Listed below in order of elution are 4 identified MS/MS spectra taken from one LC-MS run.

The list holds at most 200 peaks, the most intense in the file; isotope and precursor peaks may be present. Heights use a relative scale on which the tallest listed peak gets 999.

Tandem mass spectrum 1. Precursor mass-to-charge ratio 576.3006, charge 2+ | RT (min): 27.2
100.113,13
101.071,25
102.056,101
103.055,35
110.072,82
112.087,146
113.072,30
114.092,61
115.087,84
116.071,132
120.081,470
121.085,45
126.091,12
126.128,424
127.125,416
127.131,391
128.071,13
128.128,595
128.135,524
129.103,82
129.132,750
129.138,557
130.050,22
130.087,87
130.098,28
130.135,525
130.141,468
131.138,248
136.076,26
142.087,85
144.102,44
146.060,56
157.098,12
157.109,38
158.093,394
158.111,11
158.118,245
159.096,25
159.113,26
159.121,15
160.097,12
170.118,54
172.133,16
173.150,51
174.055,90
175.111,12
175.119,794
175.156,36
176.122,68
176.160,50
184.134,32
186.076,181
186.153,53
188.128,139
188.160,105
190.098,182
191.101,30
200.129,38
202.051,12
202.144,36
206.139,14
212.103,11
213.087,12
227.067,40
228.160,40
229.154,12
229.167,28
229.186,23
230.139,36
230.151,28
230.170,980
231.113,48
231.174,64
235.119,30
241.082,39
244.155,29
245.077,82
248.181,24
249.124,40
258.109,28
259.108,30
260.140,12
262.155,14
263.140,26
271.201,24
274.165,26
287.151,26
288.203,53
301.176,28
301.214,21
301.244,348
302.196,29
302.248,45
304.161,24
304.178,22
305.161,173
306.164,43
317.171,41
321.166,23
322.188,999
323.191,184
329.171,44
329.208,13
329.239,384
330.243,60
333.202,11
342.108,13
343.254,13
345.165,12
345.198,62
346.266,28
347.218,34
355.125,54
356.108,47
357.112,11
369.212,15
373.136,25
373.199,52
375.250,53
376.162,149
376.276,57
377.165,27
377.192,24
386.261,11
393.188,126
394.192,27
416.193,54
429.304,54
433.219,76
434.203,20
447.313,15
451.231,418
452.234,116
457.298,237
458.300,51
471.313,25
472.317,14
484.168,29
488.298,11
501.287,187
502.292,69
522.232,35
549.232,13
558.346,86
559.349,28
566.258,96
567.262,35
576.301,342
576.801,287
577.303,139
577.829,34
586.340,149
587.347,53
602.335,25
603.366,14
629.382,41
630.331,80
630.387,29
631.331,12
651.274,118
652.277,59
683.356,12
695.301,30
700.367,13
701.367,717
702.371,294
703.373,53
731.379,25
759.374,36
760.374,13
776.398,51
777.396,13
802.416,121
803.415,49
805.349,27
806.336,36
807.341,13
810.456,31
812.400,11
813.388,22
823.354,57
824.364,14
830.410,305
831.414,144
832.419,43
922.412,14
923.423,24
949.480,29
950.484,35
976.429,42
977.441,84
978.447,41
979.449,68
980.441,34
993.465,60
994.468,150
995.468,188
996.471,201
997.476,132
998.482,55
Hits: {"(tmt)-VQEDEFR": "99%"}
Molecular formula: C47[13C]4H79N12[15N]O17 | Source protein: Prostaglandin F2 receptor negative regulator (Ptgfrn, Q9WV91) | Residues: 633-639 | Protein's organism: Mus musculus | Precursor neutral mass: 1150.587 Da
Peak identities:
  175.119 y1 +R
  322.188 y2 +F
  451.231 y3 +E
  566.258 y4 +D
  695.301 y5 +E
  823.354 y6 +Q
  329.239 b1 +(tmt)-V
  457.298 b2 +Q
  586.340 b3 +E
  701.367 b4 +D
  830.410 b5 +E
  157.109 y1-H2O
  158.093 y1-NH3
  304.178 y2-H2O
  305.161 y2-NH3
  433.219 y3-H2O
  434.203 y3-NH3
  549.232 y4-NH3
  805.349 y6-H2O
  806.336 y6-NH3
  683.356 b4-H2O
  812.400 b5-H2O
  813.388 b5-NH3
  301.244 a1
  429.304 a2
  558.346 a3
  802.416 a5
  576.301 prec++
  227.067 internal ED-H2O
  245.077 internal ED
  258.109 internal QE
  355.125 internal QED-H2O
  373.136 internal QED
  101.071 Imm-Q
  102.056 Imm-E
  112.087 Imm-R-NH3
  120.081 Imm-F
  230.170 whole tag
  126.128 tag reporter
  127.125 tag reporter
  127.131 tag reporter
  128.128 tag reporter
  128.135 tag reporter
  129.132 tag reporter
  129.138 tag reporter
  130.135 tag reporter
  130.141 tag reporter
  131.138 tag reporter
  121.085 Imm-F isotope
  158.111 y1-H2O isotope
  159.096 y1-NH3 isotope
  176.122 y1 isotope
  231.174 whole tag isotope
  302.248 a1 isotope
  306.164 y2-NH3 isotope
  323.191 y2 isotope
  330.243 b1 isotope
  452.234 y3 isotope
  458.300 b2 isotope
  559.349 a3 isotope
  567.262 y4 isotope
  576.801 prec++ isotope
  577.303 prec++ 2nd isotope
  587.347 b3 isotope
  702.371 b4 isotope
  703.373 b4 2nd isotope
  803.415 a5 isotope
  807.341 y6-NH3 isotope
  824.364 y6 isotope
  831.414 b5 isotope
  832.419 b5 2nd isotope

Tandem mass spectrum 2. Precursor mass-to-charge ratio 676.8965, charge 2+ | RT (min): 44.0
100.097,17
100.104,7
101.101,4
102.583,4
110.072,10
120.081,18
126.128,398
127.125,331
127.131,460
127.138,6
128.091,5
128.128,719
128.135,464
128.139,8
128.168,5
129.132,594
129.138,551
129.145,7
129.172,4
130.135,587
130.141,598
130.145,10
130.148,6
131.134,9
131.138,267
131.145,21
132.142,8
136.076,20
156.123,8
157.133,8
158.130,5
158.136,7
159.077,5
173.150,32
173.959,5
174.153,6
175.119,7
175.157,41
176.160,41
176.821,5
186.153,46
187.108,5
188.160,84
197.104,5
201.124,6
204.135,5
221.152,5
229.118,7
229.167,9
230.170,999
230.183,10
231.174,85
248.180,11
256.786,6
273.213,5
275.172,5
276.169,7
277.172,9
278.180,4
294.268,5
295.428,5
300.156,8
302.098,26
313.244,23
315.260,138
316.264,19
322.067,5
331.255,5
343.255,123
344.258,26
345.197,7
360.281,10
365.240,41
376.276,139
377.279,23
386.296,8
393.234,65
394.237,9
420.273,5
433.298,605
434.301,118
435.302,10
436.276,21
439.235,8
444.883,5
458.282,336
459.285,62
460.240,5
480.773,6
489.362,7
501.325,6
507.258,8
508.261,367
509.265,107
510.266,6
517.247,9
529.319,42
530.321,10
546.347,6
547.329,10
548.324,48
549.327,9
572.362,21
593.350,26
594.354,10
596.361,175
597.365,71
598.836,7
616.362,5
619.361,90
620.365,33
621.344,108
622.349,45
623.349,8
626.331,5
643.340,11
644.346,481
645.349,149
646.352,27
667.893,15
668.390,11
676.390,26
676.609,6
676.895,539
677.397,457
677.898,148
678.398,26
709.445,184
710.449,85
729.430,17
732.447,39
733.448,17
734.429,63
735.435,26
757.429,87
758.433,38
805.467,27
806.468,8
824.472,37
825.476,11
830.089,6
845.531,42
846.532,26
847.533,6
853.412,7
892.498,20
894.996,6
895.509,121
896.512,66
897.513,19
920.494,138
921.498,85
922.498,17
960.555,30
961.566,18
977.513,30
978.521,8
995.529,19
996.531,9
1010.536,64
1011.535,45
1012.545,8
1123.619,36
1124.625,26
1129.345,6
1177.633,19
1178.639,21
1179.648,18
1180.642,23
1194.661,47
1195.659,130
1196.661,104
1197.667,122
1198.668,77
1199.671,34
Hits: {"(tmt)-YDIIADGK(tmt)": "98%"}
Molecular formula: C56[13C]8H103N11[15N]2O18 | Source protein: Titin (Ttn, A2ASS6) | Residues: 14386-14393 | Protein's organism: Mus musculus | Precursor neutral mass: 1351.778 Da
Peak identities:
  376.276 y1 +K(tmt)
  433.298 y2 +G
  548.324 y3 +D
  619.361 y4 +A
  732.447 y5 +I
  845.531 y6 +I
  960.555 y7 +D
  393.234 b1 +(tmt)-Y
  508.261 b2 +D
  621.344 b3 +I
  734.429 b4 +I
  805.467 b5 +A
  920.494 b6 +D
  977.513 b7 +G
  365.240 a1
  593.350 a3
  892.498 a6
  667.893 prec-H2O++
  676.895 prec++
  300.156 internal IAD
  136.076 Imm-Y
  230.170 whole tag
  126.128 tag reporter
  127.125 tag reporter
  127.131 tag reporter
  127.138 tag reporter
  128.128 tag reporter
  128.135 tag reporter
  128.139 tag reporter
  129.132 tag reporter
  129.138 tag reporter
  129.145 tag reporter
  130.135 tag reporter
  130.141 tag reporter
  130.145 tag reporter
  130.148 tag reporter
  131.134 tag reporter
  131.138 tag reporter
  131.145 tag reporter
  132.142 tag reporter isotope
  231.174 whole tag isotope
  377.279 y1 isotope
  394.237 b1 isotope
  434.301 y2 isotope
  435.302 y2 2nd isotope
  509.265 b2 isotope
  510.266 b2 2nd isotope
  549.327 y3 isotope
  594.354 a3 isotope
  620.365 y4 isotope
  622.349 b3 isotope
  623.349 b3 2nd isotope
  668.390 prec-H2O++ isotope
  677.397 prec++ isotope
  677.898 prec++ 2nd isotope
  678.398 prec++ 3rd isotope
  733.448 y5 isotope
  735.435 b4 isotope
  806.468 b5 isotope
  846.532 y6 isotope
  847.533 y6 2nd isotope
  921.498 b6 isotope
  922.498 b6 2nd isotope
  961.566 y7 isotope
  978.521 b7 isotope
Probable co-eluting peptide: (tmt)-IDADIYGK(tmt) (2+, m/z 676.89): b2 458.282, b3 529.319, y3 596.361, b4 644.346, y4 709.445, b5 757.429, y5 824.472, y6 895.509, y7 1010.536

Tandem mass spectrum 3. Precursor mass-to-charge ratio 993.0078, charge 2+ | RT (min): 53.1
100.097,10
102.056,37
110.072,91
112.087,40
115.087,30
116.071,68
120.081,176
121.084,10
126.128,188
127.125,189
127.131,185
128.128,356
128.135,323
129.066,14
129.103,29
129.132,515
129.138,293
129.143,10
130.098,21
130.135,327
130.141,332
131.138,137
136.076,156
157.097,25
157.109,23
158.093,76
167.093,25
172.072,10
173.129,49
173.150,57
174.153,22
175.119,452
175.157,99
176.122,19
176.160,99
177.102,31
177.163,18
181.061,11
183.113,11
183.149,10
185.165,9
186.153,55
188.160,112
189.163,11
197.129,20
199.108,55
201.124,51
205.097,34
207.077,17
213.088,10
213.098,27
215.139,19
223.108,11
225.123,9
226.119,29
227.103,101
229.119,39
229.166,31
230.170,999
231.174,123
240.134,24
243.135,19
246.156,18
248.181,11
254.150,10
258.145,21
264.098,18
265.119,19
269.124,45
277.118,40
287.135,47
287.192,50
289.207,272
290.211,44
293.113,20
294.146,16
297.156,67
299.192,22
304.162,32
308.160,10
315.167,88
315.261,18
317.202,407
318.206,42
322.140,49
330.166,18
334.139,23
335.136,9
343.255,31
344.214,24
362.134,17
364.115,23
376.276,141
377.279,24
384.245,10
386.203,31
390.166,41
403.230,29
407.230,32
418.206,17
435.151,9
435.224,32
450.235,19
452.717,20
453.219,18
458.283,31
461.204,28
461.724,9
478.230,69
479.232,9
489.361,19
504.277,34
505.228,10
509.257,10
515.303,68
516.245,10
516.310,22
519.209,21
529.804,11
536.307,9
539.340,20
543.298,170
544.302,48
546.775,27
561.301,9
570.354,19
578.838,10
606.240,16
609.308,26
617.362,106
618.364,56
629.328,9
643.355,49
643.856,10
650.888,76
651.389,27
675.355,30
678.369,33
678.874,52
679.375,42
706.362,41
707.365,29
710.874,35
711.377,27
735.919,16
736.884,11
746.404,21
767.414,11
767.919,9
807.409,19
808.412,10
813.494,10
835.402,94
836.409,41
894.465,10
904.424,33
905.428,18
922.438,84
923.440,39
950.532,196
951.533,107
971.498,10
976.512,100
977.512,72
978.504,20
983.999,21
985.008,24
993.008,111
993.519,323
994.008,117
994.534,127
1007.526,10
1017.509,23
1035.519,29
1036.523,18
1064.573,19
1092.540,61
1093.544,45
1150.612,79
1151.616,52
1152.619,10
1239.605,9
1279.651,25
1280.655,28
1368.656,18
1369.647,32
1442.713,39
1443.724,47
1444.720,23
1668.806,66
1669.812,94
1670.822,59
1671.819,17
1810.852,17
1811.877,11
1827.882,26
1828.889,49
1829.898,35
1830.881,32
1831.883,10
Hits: {"(tmt)-SPEYESLGFELTVER": "99%"}
Molecular formula: C86[13C]4H138N19[15N]O30 | Source protein: Cytosolic purine 5'-nucleotidase (Nt5c2, Q3V1L4) | Residues: 62-76 | Protein's organism: Mus musculus | Precursor neutral mass: 1984.001 Da
Peak identities:
  175.119 y1 +R
  304.162 y2 +E
  403.230 y3 +V
  504.277 y4 +T
  617.362 y5 +L
  746.404 y6 +E
  1150.612 y10
  1279.651 y11 +E
  1442.713 y12 +Y
  1668.806 y14 +PE
  317.202 b1 +(tmt)-S
  543.298 b3 +PE
  706.362 b4 +Y
  835.402 b5 +E
  922.438 b6 +S
  1035.519 b7 +L
  1092.540 b8 +G
  1239.605 b9 +F
  1368.656 b10 +E
  157.109 y1-H2O
  158.093 y1-NH3
  287.135 y2-NH3
  386.203 y3-NH3
  904.424 b6-H2O
  1017.509 b7-H2O
  289.207 a1
  515.303 a3
  678.369 a4
  807.409 a5
  1007.526 a7
  983.999 prec-H2O++
  993.008 prec++
  240.134 internal SLG-H2O
  258.145 internal SLG
  330.166 internal ESL
  334.139 internal GFE
  390.166 internal PEY
  519.209 internal PEYE
  606.240 internal PEYES
  102.056 Imm-E
  112.087 Imm-R-NH3
  120.081 Imm-F
  136.076 Imm-Y
  230.170 whole tag
  126.128 tag reporter
  127.125 tag reporter
  127.131 tag reporter
  128.128 tag reporter
  128.135 tag reporter
  129.132 tag reporter
  129.138 tag reporter
  129.143 tag reporter
  130.135 tag reporter
  130.141 tag reporter
  131.138 tag reporter
  121.084 Imm-F isotope
  176.122 y1 isotope
  231.174 whole tag isotope
  290.211 a1 isotope
  318.206 b1 isotope
  516.310 a3 isotope
  544.302 b3 isotope
  618.364 y5 isotope
  707.365 b4 isotope
  808.412 a5 isotope
  836.409 b5 isotope
  905.428 b6-H2O isotope
  923.440 b6 isotope
  1036.523 b7 isotope
  1093.544 b8 isotope
  1151.616 y10 isotope
  1152.619 y10 2nd isotope
  1280.655 y11 isotope
  1443.724 y12 isotope
  1444.720 y12 2nd isotope
  1669.812 y14 isotope
  1670.822 y14 2nd isotope
  1671.819 y14 3rd isotope

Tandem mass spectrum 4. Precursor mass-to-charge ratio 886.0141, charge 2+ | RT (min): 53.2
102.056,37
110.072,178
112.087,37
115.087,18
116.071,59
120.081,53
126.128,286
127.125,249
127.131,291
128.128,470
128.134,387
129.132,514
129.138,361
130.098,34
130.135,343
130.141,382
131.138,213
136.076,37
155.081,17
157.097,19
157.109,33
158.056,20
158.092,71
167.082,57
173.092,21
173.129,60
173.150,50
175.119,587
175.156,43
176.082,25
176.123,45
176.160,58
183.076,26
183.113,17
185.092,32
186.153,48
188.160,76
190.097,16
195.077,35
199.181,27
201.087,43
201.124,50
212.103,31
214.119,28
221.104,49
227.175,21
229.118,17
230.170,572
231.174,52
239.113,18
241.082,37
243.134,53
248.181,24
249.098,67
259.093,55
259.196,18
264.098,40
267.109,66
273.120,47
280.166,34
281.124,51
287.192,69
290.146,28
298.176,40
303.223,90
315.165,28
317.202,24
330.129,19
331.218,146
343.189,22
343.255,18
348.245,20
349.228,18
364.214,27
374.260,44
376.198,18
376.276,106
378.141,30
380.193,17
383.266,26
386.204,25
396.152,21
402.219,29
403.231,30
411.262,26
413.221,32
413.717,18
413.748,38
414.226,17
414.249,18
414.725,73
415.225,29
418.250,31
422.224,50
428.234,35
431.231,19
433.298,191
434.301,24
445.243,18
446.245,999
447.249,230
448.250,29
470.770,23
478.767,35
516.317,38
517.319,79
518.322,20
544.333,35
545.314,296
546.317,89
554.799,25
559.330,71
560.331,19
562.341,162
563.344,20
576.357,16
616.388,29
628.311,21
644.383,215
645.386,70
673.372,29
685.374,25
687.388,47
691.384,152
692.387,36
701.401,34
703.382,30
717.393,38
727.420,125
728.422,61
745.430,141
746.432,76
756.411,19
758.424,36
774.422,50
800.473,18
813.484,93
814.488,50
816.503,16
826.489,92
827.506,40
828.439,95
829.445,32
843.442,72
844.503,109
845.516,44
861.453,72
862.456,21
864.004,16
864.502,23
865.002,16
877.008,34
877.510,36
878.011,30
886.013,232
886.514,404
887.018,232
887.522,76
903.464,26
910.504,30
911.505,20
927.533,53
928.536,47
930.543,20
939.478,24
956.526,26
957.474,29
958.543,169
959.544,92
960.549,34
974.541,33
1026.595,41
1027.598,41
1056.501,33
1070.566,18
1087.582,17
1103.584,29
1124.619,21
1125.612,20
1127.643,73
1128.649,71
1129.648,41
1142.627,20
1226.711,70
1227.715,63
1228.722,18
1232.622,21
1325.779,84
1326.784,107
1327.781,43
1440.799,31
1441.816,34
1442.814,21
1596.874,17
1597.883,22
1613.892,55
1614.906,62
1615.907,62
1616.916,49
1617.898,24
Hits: {"(tmt)-TDVVTVNPSIIIDR": "99%"}
Molecular formula: C75[13C]4H136N19[15N]O25 | Source protein: Alpha-2,8-sialyltransferase 8E (St8sia5, P70126) | Residues: 244-257 | Protein's organism: Mus musculus | Precursor neutral mass: 1770.014 Da
Peak identities:
  175.119 y1 +R
  290.146 y2 +D
  403.231 y3 +I
  516.317 y4 +I
  813.484 y7 +PSI
  927.533 y8 +N
  1026.595 y9 +V
  1127.643 y10 +T
  1226.711 y11 +V
  1325.779 y12 +V
  1440.799 y13 +D
  331.218 b1 +(tmt)-T
  446.245 b2 +D
  545.314 b3 +V
  644.383 b4 +V
  745.430 b5 +T
  844.503 b6 +V
  958.543 b7 +N
  1142.627 b9 +PS
  157.109 y1-H2O
  158.092 y1-NH3
  273.120 y2-NH3
  386.204 y3-NH3
  910.504 y8-NH3
  428.234 b2-H2O
  727.420 b5-H2O
  826.489 b6-H2O
  1124.619 b9-H2O
  303.223 a1
  418.250 a2
  517.319 a3
  616.388 a4
  816.503 a6
  930.543 a7
  877.008 prec-H2O++
  886.013 prec++
  157.097 internal PS-CO
  167.082 internal PS-H2O
  173.129 internal VT-CO
  183.113 internal VT-H2O
  185.092 internal PS
  199.181 internal II-CO
  201.124 internal VT
  212.103 internal NP
  214.119 internal VN
  227.175 internal II
  229.118 internal ID
  280.166 internal PSI-H2O
  298.176 internal PSI
  315.165 internal TVN
  411.262 internal PSII
  112.087 Imm-R-NH3
  230.170 whole tag
  126.128 tag reporter
  127.125 tag reporter
  127.131 tag reporter
  128.128 tag reporter
  128.134 tag reporter
  129.132 tag reporter
  129.138 tag reporter
  130.135 tag reporter
  130.141 tag reporter
  131.138 tag reporter
  176.123 y1 isotope
  231.174 whole tag isotope
  447.249 b2 isotope
  448.250 b2 2nd isotope
  518.322 a3 isotope
  546.317 b3 isotope
  645.386 b4 isotope
  728.422 b5-H2O isotope
  746.432 b5 isotope
  814.488 y7 isotope
  877.510 prec-H2O++ isotope
  878.011 prec-H2O++ 2nd isotope
  886.514 prec++ isotope
  887.018 prec++ 2nd isotope
  887.522 prec++ 3rd isotope
  911.505 y8-NH3 isotope
  928.536 y8 isotope
  959.544 b7 isotope
  960.549 b7 2nd isotope
  1027.598 y9 isotope
  1125.612 b9-H2O isotope
  1128.649 y10 isotope
  1129.648 y10 2nd isotope
  1227.715 y11 isotope
  1228.722 y11 2nd isotope
  1326.784 y12 isotope
  1327.781 y12 2nd isotope

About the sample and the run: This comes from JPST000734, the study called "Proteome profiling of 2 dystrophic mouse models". The sample derives from Mus musculus. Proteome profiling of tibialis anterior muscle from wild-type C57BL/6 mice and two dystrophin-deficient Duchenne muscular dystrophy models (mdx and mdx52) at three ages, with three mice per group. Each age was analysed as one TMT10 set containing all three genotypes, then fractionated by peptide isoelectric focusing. Sample details: strain: C57BL/6 background; material: tibialis anterior muscle; health: mixed: healthy and Duchenne muscular dystrophy models; multiplexed genotypes: wild type, mdx, mdx52 (3 mice each); fraction: IEF fraction 25. The digesting enzyme was trypsin. These are HCD spectra acquired on Q Exactive.